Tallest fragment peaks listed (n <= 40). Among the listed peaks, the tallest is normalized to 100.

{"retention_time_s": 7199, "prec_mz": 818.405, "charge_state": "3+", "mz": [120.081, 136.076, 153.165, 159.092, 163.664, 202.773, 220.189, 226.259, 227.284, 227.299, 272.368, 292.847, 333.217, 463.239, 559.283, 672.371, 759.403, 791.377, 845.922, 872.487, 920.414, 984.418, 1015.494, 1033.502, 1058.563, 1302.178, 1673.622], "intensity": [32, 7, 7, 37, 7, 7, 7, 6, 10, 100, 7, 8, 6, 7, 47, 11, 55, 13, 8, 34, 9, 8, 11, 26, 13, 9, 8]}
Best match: ENPHIAEELFSQWLSLPETGR (prob. 0.90)
PTMs: none | Formula: C110H165N29O35 | Calculated monoisotopic mass: 2452.2023 Da | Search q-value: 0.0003 | Order not fixed by the main ion series: E1-E7, F10-Q12, P17-R21
Fragment matches: 120.08 is imm F, 159.09 is imm W, 559.28 is y5, 672.37 is y6, 759.40 is y7, 791.38 is b7, 872.49 is y8, 920.41 is b8, 1015.49 is b9-H2O, 1033.50 is b9, 1058.56 is y9

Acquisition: Species of origin: Arabidopsis thaliana. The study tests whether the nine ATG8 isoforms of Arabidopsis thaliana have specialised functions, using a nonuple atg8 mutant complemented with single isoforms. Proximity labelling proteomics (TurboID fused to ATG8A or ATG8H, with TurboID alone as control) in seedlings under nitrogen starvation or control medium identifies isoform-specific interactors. enzyme=trypsin. Run on Orbitrap Exploris 480, fragmented with HCD.